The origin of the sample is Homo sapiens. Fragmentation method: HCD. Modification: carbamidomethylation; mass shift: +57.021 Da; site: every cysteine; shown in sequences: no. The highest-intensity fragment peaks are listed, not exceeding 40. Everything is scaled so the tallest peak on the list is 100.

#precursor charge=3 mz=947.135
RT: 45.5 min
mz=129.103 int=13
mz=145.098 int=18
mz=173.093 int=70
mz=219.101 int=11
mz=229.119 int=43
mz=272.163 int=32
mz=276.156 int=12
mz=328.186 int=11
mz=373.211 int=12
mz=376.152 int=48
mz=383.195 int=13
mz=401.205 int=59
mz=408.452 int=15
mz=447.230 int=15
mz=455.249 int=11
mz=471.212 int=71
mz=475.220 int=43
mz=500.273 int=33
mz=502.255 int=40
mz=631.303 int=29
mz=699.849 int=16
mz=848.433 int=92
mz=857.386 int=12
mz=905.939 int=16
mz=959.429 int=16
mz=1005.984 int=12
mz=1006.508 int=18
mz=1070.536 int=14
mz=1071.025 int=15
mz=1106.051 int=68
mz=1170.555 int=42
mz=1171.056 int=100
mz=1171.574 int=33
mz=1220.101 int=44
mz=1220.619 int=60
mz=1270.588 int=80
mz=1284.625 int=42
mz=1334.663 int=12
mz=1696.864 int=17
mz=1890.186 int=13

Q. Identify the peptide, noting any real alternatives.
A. TAVEVEAESLDPTVKPVDVGGDEPEEK, high

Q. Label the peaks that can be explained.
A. 129.103 [y1-H2O], 145.098 [a2], 173.093 [b2], 229.119 [internal-VE], 272.163 [b3], 276.156 [y2], 373.211 [a4], 383.195 [b4-H2O], 401.205 [b4], 471.212 [y9-H2O^2], 500.273 [b5], 502.255 [y4], 631.303 [y5], 699.849 [y13^2], 848.433 [y16^2], 905.939 [y17^2], 959.429 [y9], 1005.984 [y19^2], 1070.536 [y20^2], 1106.051 [y21^2], 1170.555 [y22^2], 1171.056 [y22^2 13C], 1220.101 [y23^2], 1270.588 [y12], 1284.625 [y24^2]